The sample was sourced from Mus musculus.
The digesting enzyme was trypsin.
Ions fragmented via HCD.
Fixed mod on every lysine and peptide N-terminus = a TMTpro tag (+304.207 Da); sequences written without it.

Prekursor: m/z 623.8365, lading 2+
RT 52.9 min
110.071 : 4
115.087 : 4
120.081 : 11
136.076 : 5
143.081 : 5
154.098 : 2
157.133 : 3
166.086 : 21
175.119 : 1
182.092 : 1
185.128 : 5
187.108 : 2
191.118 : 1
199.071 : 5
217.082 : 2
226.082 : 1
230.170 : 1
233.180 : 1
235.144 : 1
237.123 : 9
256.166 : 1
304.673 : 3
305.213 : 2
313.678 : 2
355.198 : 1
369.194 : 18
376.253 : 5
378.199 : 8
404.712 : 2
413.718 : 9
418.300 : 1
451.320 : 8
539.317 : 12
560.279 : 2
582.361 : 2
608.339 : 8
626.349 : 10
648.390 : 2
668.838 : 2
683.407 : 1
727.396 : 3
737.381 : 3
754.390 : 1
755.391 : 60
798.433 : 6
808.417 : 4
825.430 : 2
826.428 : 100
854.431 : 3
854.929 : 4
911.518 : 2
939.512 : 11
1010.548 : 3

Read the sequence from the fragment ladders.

The precursor has m/z 623.8365 and charge 2+, which gives a neutral mass of 1245.658 Da.

b ions: N-terminus first, starting mass one proton (1.007):
b1 376.253: +375.246 = A with the terminal +304.21
b2 539.317: +163.064 = Y
b3 626.349: +87.032 = S
b4 755.391: +129.042 = E
b5 826.428: +71.037 = A
b6 939.512: +113.084 = L/I
b7 1010.548: +71.036 = A
MH+ - H2O - last b ion: 218.11 = a gap, perhaps A + F

So far the sequence reads AYSEALA{218.11}, with masses in place of the unread parts. Leu and Ile weigh the same, so both are written L.

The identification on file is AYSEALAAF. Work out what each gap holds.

AF accounts for the 218.11 gap (calc. 218.106).
Peptide mass: 1245.657 Da (calculated).

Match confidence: almost certain, 99%
Peak assignments:
115.09  int. AA-CO
120.08  imm. F
136.08  imm. Y
143.08  int. AA
157.13  int. AL-CO
166.09  y1
185.13  int. AL
199.07  int. SE-H2O
217.08  int. SE
237.12  y2
256.17  int. ALA
305.21  tag ion
376.25  b1
539.32  b2
608.34  b3-H2O
626.35  b3
727.40  a4
737.38  b4-H2O
755.39  b4
798.43  a5
808.42  b5-H2O
826.43  b5
911.52  a6
939.51  b6
1010.55  b7